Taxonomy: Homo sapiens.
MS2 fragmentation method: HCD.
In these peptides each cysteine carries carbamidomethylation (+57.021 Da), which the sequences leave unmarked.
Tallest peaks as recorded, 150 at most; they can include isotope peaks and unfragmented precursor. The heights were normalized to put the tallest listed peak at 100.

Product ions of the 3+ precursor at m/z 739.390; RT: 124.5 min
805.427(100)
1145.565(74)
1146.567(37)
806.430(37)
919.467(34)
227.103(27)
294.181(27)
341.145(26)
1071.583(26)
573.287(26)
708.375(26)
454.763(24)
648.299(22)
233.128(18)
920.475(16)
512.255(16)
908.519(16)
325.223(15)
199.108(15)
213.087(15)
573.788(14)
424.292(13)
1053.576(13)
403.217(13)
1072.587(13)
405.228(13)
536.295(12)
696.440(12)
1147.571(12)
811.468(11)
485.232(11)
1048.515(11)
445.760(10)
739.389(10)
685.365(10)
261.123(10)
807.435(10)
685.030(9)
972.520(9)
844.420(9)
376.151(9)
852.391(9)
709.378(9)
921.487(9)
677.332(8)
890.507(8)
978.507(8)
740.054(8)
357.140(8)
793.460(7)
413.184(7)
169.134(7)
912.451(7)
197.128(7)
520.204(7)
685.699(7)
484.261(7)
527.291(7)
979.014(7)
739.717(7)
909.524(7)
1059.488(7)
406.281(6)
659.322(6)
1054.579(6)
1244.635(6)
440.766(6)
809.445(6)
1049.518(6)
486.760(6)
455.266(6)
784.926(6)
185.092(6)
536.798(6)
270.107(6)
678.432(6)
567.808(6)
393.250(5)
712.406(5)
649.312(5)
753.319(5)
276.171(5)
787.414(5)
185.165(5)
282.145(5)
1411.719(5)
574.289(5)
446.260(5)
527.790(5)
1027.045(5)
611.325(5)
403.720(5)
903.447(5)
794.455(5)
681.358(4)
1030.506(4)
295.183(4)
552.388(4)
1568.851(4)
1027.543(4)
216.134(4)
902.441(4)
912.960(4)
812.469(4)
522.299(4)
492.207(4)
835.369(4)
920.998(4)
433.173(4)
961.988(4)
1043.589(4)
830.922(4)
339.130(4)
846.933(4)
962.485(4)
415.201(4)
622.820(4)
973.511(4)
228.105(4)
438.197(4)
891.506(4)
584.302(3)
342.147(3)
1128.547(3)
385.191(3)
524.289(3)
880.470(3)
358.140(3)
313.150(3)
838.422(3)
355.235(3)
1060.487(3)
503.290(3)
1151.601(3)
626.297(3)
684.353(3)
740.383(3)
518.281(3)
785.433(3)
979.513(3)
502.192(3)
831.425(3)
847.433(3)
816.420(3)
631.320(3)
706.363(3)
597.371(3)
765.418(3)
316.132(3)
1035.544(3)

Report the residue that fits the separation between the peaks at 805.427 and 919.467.
The gap is 114.040, which matches asparagine (N), residue mass 114.043.

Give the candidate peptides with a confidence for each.
YPDGSKPVKVPENPPSMVFK
Confidence: 0.90

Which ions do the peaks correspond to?
805.427,y7
1145.565,y10
1146.567,y10 iso1
806.430,y7 iso1
919.467,y8
227.103,int PE
294.181,y2
341.145,int PEN
1071.583,b10
573.287,y10++
708.375,y6
648.299,b6
233.128,a2
920.475,y8 iso1
512.255,int PPSMV
325.223,int KPV
199.108,int PE-CO
213.087,int PD
573.788,y10++ iso1
424.292,int PVKV
1053.576,b10-H2O
403.217,y7++
1072.587,b10 iso1
536.295,b10++
1147.571,y10 iso2
485.232,int PDGSK
1048.515,y9
739.389,p+++
685.365,y19+++ iso1
261.123,b2
807.435,y7 iso2
685.030,y19+++
972.520,b9
844.420,b8
376.151,b3
709.378,y6 iso1
357.140,int PDGS
413.184,int PPSM
912.451,b17++
197.128,y3++
520.204,b5
685.699,y19+++ iso2
527.291,b10-H2O++
659.322,int PPSMVF
1054.579,b10-H2O iso1
1244.635,y11
1049.518,y9 iso1
486.760,b9++
784.926,y14++
185.092,int PS
536.798,b10++ iso1
270.107,int PDG
393.250,y3
276.171,y2-H2O
787.414,y7-H2O
282.145,int PPS
1411.719,b13
574.289,y10++ iso2
527.790,b10-H2O++ iso1
1027.045,y19++
611.325,y5
403.720,y7++ iso1
903.447,b17-H2O++
1030.506,y9-H2O
295.183,y2 iso1
1568.851,y14
1027.543,y19++ iso1
216.134,int SK
902.441,y8-NH3
912.960,b17++ iso1
492.207,a5
920.998,y17++
433.173,b4
961.988,b18++
1043.589,a10
846.933,b16++
962.485,b18++ iso1
415.201,int PSMV
622.820,y11++
228.105,int PE iso1
438.197,int PENP
342.147,int PEN iso1
1128.547,y10-NH3
524.289,y4
358.140,int PDGS iso1
838.422,b16-NH3++
1151.601,b11-NH3
785.433,y14++ iso1
502.192,b5-H2O
847.433,b16++ iso1
816.420,a8
706.363,b13++
316.132,int PSM